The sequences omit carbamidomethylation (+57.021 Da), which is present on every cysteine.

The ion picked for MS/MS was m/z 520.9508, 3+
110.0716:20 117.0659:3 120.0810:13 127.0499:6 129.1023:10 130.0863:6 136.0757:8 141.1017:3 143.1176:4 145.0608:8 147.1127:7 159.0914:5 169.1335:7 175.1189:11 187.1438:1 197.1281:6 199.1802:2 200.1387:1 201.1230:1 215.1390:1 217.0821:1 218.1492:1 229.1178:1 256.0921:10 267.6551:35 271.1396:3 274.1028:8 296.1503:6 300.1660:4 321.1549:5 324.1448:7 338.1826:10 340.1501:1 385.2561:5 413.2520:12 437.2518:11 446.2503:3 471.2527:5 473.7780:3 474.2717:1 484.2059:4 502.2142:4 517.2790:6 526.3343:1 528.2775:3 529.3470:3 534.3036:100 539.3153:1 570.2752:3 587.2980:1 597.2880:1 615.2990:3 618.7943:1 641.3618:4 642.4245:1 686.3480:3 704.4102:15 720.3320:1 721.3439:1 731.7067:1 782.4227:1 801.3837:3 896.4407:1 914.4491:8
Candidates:
- GSEIDLK[+114.0429]GIPVYR 0.99
PTMs: a diglycine remnant of ubiquitin on K7
Theoretical neutral mass: 1559.8308 Da
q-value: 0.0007
Source protein: Platelet glycoprotein 4 (Cd36, Q08857)
Species: Mus musculus
Cleavage: one end was not made by the enzyme
Order not shown by the fragments: G1-S2, I4-D5, G8-I9
Ion assignments: {"y4": 534.30, "y4^2+": 267.66, "y6": 704.41, "LK[+114.0429]G internal": 413.25, "y3": 437.25, "y1": 175.12, "y2": 338.18, "b3-H2O": 256.09, "imm Y": 136.08, "b3": 274.10, "b2": 145.06, "PV-CO internal": 169.13, "b2-H2O": 127.05, "PV internal": 197.13, "y4-NH3": 517.28, "DLK[+114.0429] internal": 471.25, "y2-NH3": 321.15, "K[+114.0429]G internal": 300.17, "b5": 502.21, "b5-H2O": 484.21, "a2": 117.07, "y7^2+": 473.78, "DLK[+114.0429]G internal": 528.28, "b6": 615.30, "b6-H2O": 597.29, "ID internal": 229.12, "ID-CO internal": 201.12, "b8-H2O": 896.44, "SE internal": 217.08, "LK[+114.0429]GI internal": 526.33}

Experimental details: Taxonomy: Mus musculus. Sample details: material: macrophages; treatment: interleukin-4; extract: K-ε-GG ubiquitin remnant peptide enrichment. Protease used: trypsin. Fragmentation: HCD; instrument: Q Exactive.